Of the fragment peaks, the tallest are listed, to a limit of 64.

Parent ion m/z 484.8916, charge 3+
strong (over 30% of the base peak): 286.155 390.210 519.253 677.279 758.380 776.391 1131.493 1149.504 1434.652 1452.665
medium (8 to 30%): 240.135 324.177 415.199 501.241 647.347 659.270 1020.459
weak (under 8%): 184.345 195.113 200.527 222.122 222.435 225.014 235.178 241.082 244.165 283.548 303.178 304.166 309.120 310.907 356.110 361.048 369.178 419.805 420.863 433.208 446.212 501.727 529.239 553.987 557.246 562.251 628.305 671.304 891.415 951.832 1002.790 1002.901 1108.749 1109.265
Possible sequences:
1. [+27.9949]-FKEEDEKESQR	0.85
2. another sequence or form	0.15
PTMs: formylation on the N-terminus
Theoretical neutral mass: 1451.6529 Da
Observed mass: 1451.653 Da
Residues the ladder does not order: F1-K2, Q10-R11
Ions assigned: 286.155 = b2-H2O | 303.178 = y2 | 304.166 = b2 | 324.177 = y5 2+ | 390.210 = y3 | 415.199 = b3-H2O | 433.208 = b3 | 446.212 = y7 2+ | 501.241 = y4-H2O | 501.727 = y8-H2O 2+ | 519.253 = y4 | 562.251 = b4 | 647.347 = y5 | 659.270 = b5-H2O | 677.279 = b5 | 758.380 = y6-H2O | 776.391 = y6 | 891.415 = y7 | 1020.459 = y8 | 1131.493 = y9-H2O | 1149.504 = y9 | 1452.665 = prec

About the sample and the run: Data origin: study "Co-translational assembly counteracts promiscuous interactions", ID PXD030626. Species: Saccharomyces cerevisiae. Experimental condition: material: affinity pull-down eluate. The protease here was trypsin. Which instrument? Orbitrap Fusion Lumos. Processing: isotope clusters collapsed and converted to charge 1; other peaks left as measured.